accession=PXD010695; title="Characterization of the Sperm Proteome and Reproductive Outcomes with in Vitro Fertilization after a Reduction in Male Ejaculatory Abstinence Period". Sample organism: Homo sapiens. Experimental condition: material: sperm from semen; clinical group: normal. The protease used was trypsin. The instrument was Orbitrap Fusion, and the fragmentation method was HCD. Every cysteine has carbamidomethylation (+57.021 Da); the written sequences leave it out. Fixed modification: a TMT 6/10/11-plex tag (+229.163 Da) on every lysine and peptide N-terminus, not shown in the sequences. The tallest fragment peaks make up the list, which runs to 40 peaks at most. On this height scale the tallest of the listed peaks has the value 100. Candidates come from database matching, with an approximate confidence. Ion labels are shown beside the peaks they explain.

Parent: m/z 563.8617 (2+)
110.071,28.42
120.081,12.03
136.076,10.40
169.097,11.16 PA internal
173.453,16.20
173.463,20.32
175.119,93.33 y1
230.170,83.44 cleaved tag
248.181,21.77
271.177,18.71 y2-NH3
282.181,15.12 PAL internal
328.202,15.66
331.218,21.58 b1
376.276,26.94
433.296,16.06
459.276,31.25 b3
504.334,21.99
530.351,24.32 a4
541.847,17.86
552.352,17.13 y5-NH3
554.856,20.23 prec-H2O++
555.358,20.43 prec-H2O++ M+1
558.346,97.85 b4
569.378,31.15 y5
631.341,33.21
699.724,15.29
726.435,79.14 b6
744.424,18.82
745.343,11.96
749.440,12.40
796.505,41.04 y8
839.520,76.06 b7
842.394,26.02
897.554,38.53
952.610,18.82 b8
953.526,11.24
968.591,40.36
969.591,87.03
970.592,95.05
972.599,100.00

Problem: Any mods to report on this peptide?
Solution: None to report.

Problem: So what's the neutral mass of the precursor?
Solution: M = (m/z − 1.00728) × 2 = 1125.709 Da.

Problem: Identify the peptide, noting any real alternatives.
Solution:
#1 TGAVPALIR: 99%

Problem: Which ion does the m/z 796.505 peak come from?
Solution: That peak, m/z 796.505, is y8: the last 8 residues (GAVPALIR), charge 1+.

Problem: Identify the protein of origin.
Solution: Testis-expressed protein 26 (TEX26, Q8N6G2), residues 41 to 49.

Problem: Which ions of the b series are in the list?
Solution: b1, b3, b4, b6, b7 and b8.

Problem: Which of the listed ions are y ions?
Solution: y1, y5 and y8.